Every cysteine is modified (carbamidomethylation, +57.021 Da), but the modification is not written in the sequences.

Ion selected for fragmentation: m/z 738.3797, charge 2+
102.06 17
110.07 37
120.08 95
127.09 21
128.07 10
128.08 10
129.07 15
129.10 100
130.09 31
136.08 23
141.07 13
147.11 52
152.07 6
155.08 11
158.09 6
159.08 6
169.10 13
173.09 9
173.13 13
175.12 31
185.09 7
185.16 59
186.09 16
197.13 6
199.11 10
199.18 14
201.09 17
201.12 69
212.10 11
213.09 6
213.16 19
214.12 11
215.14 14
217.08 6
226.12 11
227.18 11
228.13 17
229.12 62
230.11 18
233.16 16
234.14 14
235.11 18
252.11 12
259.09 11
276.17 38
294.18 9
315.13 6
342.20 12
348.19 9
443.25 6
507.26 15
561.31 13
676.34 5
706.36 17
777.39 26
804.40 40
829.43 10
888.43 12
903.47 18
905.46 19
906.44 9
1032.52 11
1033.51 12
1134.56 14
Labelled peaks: 147.11 is y1 | 234.14 is y2 | 507.26 is y4 | 706.36 is y6 | 777.39 is y7 | 905.46 is y8 | 1033.51 is y9 | 1134.56 is y10 | 229.12 is b2 | 342.20 is b3 | 443.25 is b4 | 129.10 is y1-18 | 130.09 is y1-17 | 888.43 is y8-17 | 201.12 is a2
ID: DLLTQQAAQCLSK (confidence 0.99)
PTMs: only the fixed ones
Theoretical neutral mass: 1474.7450 Da
Intensity explained: 36%
Bonds covered: 9 of 12
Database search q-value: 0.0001

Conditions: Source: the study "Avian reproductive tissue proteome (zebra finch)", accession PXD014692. The sample material stems from Taeniopygia guttata. Gonads dounced in RIPA buffer, 150 µg protein run on NuPAGE gel, 4 molecular-weight fractions per sample, in-gel trypsin digestion, StageTip desalting; EASY-nLC 1200 C18 215-min gradient, Q Exactive HF Top20 DDA, MaxQuant LFQ. Experimental condition: run type: fraction series; extract: RIPA buffer protein extract, SDS-PAGE in-gel tryptic digest. Digestion was done with trypsin. Peptide fragmentation: HCD.